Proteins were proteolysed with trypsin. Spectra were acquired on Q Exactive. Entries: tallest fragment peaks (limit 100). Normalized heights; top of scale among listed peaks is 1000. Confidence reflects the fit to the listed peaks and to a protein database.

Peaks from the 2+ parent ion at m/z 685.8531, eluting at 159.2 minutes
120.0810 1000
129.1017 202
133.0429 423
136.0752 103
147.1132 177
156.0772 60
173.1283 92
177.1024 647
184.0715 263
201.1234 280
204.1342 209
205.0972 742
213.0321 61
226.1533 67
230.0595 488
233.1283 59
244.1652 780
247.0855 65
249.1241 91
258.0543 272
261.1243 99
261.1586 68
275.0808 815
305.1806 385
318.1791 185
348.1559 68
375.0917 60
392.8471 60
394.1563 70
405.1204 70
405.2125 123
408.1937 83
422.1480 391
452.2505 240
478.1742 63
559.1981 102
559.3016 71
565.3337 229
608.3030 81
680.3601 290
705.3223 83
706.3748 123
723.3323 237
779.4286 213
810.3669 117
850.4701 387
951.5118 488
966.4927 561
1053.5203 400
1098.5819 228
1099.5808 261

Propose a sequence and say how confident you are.
* GFISPYFISDPK, probability 99%

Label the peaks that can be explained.
147.1132 y1, 244.1652 y2, 559.3016 y5, 706.3748 y6, 966.4927 y8, 1053.5203 y9, 205.0972 b2, 318.1791 b3, 405.2125 b4, 129.1017 y1-H2O, 226.1533 y2-H2O, 177.1024 a2, 348.1559 SPY internal, 408.1937 PYF internal, 608.3030 PYFIS internal, 723.3323 PYFISD internal, 120.0810 Imm-F, 136.0752 Imm-Y
Looks chimeric with: C[Carbamidomethyl]NFTAVDIFTGK [z=2] - 204.1342 y2, 275.0808 b2, 305.1806 y3, 422.1480 b3, 452.2505 y4, 565.3337 y5, 680.3601 y6, 779.4286 y7, 850.4701 y8, 951.5118 y9, 1098.5819 y10